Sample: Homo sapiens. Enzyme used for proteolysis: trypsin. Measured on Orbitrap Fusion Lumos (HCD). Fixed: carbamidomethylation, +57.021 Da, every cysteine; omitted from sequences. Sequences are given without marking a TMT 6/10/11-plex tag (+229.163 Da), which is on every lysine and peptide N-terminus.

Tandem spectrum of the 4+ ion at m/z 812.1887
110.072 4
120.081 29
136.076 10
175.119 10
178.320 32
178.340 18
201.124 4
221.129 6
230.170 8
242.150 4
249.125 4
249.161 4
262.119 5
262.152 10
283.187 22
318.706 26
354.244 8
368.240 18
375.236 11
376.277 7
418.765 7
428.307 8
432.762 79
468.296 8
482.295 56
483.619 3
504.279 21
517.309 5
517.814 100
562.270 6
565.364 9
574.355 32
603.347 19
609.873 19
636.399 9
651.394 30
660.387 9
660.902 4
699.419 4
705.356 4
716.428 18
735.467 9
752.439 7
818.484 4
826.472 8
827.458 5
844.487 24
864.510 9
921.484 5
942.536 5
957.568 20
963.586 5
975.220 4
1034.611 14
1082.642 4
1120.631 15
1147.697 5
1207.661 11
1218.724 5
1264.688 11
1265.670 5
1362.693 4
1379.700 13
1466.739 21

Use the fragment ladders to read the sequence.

For precursor m/z 812.1887 and charge 4+: neutral mass 3244.726 Da.

y-ion ladder, read starting at the C-terminus, from H2O plus a proton (19.018):
y1 175.119: +156.101 = R
y2 262.152: +87.033 = S
y3 375.236: +113.084 = L/I
y4 504.279: +129.043 = E
y5 603.347: +99.068 = V
y6 716.428: +113.081 = L/I
y7 844.487: +128.059 = Q
y8 957.568: +113.081 = L/I
y9 1120.631: +163.063 = Y
y10 1207.661: +87.030 = S
y11 1264.688: +57.027 = G
From the end of the y ladder to the whole peptide (MH+): 1981.04 = an unassigned stretch

b series read N-terminus first; origin at a proton (1.007):
b2 428.307: +427.300 = tentatively V + V, after taking off the terminal +229.16
b3 565.364: +137.057 = H
b4 636.399: +71.035 = A
b5 735.467: +99.068 = V
b6 864.510: +129.043 = E
b7 963.586: +99.076 = V
b8 1034.611: +71.025 = A
b9 1147.697: +113.086 = L/I
b10 1218.724: +71.027 = A

Across the two ladders, b 1218.724 to the complement of y 1264.688: 763.33 = an unassigned stretch

What the steps support is [gap 427.300]HAVEVALA[gap 763.33]GSYLQLVELSR; they leave the rest open. Read L as L or I.

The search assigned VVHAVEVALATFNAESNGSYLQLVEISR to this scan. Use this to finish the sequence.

The gap of 427.300 is [TMT6plex]-VV, calculated 427.300.
The gap of 763.33 is TFNAESN, calculated 763.314.
Total: 3244.729 Da calculated, 3244.726 Da from the precursor.

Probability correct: 99%
Ions assigned:
517.81: b8(2+)
432.76: b6(2+)
482.30: b7(2+)
574.36: b9(2+)
651.39: b11-H2O(2+)
120.08: F immonium
318.71: b4(2+)
844.49: y7
283.19: b3(2+)
504.28: y4
957.57: y8
609.87: b10(2+)
603.35: y5
368.24: b5(2+)
716.43: y6
1120.63: y9
1034.61: b8
1264.69: y11
375.24: y3
1207.66: y10
175.12: y1
262.15: y2
136.08: Y immonium
660.39: b11(2+)
735.47: b5
864.51: b6
636.40: b4
565.36: b3
230.17: intact tag
826.47: b14(2+)
428.31: b2
221.13: int. TF-CO
1265.67: b22(2+)
262.12: int. FN
827.46: y7-NH3
963.59: b7
1147.70: b9
1218.72: b10
242.15: int. LQ
249.13: int. TF
110.07: H immonium
201.12: int. IS